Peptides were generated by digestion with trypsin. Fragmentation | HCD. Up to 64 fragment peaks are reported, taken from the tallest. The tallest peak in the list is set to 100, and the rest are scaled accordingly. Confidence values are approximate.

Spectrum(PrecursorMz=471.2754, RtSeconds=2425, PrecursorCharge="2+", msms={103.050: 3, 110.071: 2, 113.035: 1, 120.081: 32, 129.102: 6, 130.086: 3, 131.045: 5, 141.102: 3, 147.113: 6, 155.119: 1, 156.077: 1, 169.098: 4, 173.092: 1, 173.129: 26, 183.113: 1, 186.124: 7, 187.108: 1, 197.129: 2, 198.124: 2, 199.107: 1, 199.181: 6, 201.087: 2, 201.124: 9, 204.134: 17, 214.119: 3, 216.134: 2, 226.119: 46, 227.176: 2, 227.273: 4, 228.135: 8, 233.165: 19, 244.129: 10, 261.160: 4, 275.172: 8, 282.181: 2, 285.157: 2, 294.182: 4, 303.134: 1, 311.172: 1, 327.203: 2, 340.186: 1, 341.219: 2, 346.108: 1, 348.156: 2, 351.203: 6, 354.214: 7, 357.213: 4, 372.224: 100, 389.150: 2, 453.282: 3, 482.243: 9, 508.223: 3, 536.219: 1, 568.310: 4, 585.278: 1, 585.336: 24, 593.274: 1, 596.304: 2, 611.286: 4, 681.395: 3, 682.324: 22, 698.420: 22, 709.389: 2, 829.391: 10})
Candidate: (+43.01)-SLLNVPAGK
ID confidence: 0.90
PTMs: carbamylation on the N-terminus
Elemental formula: C41H72N12O13
Calculated mass: 940.5342 Da
Precursor error: +2.2 ppm
Explained intensity: 62%
Bonds covered: 7 of 8
Observed mass: 940.536 Da
Order not shown by the fragments: N4-V5
Annotated peaks:
y1 +K: 147.113
y2 +G: 204.134
y3 +A: 275.172
y4 +P: 372.224
y6 +NV: 585.336
y7 +L: 698.420
b1 +(+43.01)-S: 131.045
b2 +L: 244.129
b3 +L: 357.213
y1-18: 129.102
y1-17: 130.086
y2-18: 186.124
y2-17: 187.108
y4-18: 354.214
y6-17: 568.310
y7-17: 681.395
b2-18: 226.119
a1: 103.050
a2: 216.134
PA-28 internal: 141.102
PA internal: 169.098
VP internal: 197.129
LL-28 internal: 199.181
NV internal: 214.119
LL internal: 227.176
LN internal: 228.135
NVP internal: 311.172
LNV internal: 327.203
LLN internal: 341.219